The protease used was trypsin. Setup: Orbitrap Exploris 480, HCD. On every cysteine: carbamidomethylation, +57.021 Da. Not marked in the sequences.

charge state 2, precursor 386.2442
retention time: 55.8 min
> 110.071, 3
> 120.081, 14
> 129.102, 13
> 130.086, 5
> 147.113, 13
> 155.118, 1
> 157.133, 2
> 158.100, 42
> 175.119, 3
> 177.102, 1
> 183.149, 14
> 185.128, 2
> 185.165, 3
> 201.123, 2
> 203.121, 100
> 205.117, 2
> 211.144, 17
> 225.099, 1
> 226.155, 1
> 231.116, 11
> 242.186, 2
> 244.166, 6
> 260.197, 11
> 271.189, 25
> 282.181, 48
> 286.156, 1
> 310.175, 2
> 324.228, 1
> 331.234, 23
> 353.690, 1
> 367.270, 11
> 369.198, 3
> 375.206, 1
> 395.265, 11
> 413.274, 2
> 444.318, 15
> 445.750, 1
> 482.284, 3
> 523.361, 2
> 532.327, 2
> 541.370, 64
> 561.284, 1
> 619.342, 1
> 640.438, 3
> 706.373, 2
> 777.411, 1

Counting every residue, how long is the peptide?
Residue count: 7.

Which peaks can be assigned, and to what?
147.11,y1
260.20,y2
331.23,y3
444.32,y4
541.37,y5
271.19,y5 2+
640.44,y6
231.12,b2
129.10,y1-H2O
130.09,y1-NH3
242.19,y2-H2O
203.12,a2
157.13,int. LA-CO
183.15,int. PL-CO
185.13,int. LA
211.14,int. PL
282.18,int. PLA
395.27,int. PLAL

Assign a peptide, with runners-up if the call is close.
{"MVPLALK": "99%"}

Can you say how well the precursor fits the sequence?
Error in ppm: +1.8 (calculated m/z 386.2435).

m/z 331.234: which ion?
Assignment for m/z 331.234: y3, i.e. the last 3 residues (ALK), charge 1+.